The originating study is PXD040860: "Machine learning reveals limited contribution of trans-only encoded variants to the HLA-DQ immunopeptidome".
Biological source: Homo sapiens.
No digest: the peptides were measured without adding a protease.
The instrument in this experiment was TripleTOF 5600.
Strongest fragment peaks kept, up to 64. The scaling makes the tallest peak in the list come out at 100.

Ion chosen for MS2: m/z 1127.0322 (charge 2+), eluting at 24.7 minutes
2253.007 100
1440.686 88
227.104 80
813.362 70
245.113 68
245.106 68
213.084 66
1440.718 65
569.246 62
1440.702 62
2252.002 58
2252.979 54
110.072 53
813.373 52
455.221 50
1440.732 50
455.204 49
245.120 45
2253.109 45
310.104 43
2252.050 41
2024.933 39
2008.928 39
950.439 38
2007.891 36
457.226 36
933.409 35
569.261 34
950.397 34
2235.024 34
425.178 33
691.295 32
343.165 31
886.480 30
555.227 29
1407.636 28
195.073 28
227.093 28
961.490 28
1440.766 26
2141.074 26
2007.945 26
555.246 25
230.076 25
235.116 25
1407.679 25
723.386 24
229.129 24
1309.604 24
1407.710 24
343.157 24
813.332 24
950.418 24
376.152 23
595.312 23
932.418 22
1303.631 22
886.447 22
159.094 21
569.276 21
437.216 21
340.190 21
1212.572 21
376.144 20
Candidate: IDNPDYKGTWIHPEIDNPE
Estimated confidence: 90%
Chemical formula: C101H145N25O34
Calculated mass: 2252.0386 Da
Matched intensity: 32%
Cleavages seen: 7 of 18
Organism: Homo sapiens
Order not shown by the fragments: I1-D2, P4-D5, Y6-K7, G8-I11, P13-N17, P18-E19
Fragment annotation: y2 +PE (245.113); y7 (813.362); y8 +H (950.418); y12 (1407.636); y17 (2024.933); b3 +IDN (343.165); b5 +PD (555.246); b11 (1303.631); b12 +H (1440.686); b17 (2008.928); y2-H2O (227.104); y5-H2O (569.261); y8-H2O (932.418); y8-NH3 (933.409); y17-NH3 (2007.891); int. PEI (340.190); int. IDN (343.157); int. PDY (376.152); immonium H (110.072); immonium W (159.094)